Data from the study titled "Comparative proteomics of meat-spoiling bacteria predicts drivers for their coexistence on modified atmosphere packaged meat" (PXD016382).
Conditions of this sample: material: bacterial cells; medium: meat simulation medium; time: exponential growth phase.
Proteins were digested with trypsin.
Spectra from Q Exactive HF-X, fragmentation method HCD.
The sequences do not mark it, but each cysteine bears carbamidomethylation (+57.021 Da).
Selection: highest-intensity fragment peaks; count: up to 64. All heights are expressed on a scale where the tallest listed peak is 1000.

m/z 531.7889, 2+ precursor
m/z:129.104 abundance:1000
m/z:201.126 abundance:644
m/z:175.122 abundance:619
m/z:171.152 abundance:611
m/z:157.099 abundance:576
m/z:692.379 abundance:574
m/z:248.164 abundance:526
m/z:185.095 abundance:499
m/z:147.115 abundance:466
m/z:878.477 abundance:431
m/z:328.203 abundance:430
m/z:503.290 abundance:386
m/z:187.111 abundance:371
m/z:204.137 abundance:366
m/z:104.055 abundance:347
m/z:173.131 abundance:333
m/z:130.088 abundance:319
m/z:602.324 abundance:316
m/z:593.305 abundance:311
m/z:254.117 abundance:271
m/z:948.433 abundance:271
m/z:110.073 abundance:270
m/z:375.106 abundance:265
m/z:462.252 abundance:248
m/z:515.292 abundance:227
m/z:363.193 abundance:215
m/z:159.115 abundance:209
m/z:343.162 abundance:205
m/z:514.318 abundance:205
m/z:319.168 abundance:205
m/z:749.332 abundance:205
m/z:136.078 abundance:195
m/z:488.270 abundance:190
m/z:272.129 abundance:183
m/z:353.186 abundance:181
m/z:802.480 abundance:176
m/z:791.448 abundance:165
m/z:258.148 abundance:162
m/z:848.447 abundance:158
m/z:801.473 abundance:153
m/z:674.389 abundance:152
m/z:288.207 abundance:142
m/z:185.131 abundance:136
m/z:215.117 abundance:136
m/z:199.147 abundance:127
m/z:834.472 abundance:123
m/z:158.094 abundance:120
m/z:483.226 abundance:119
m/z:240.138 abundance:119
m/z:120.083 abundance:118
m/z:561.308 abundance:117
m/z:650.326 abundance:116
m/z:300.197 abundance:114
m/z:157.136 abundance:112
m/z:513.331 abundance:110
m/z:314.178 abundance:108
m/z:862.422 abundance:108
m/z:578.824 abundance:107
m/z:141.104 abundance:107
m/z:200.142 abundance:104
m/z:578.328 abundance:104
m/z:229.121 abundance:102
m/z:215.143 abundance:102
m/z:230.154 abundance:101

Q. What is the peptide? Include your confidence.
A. SPSVVMVDTK (99%)

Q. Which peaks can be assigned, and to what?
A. y1 (147.115), y2 (248.164), y3 (363.193), y5 (593.305), y6 (692.379), y7 (791.448), y8 (878.477), y9²⁺ (488.270), b2 (185.095), b3 (272.129), y1-H2O (129.104), y1-NH3 (130.088), y2-H2O (230.154), b3-H2O (254.117), b4-H2O (353.186), a2 (157.099), imm M (104.055)

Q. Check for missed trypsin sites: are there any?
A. Zero.

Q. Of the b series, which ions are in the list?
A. b2 and b3.